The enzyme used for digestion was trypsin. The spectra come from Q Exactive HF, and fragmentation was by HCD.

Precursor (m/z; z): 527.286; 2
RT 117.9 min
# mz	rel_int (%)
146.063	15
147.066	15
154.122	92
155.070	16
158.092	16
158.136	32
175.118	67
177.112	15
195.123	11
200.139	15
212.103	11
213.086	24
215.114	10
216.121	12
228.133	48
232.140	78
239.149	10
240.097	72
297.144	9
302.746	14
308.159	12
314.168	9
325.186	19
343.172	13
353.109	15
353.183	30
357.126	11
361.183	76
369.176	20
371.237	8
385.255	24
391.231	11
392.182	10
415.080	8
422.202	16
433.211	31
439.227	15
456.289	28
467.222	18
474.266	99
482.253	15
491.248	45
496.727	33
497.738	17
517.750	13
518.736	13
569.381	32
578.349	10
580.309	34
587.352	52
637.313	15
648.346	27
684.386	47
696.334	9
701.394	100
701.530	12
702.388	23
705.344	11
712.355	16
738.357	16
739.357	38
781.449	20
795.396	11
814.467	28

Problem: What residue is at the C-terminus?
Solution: Arginine (R).

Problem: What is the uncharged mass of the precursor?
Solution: Multiplying (m/z − 1.00728) by 2 gives a neutral mass of 1052.557 Da.

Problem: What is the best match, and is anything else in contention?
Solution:
- [Gln->pyro-Glu]-QQINLLEGR: 99%

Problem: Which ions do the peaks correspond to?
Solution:
y1-NH3 158.09
y1 175.12
internal-IN-CO 200.14
a2 212.10
y2-NH3 215.11
internal-IN 228.13
y2 232.14
b2 240.10
a3 325.19
y3-H2O 343.17
b3 353.18
y3 361.18
a4 439.23
b4 467.22
y4 474.27
b5 580.31
y5 587.35
y6 701.39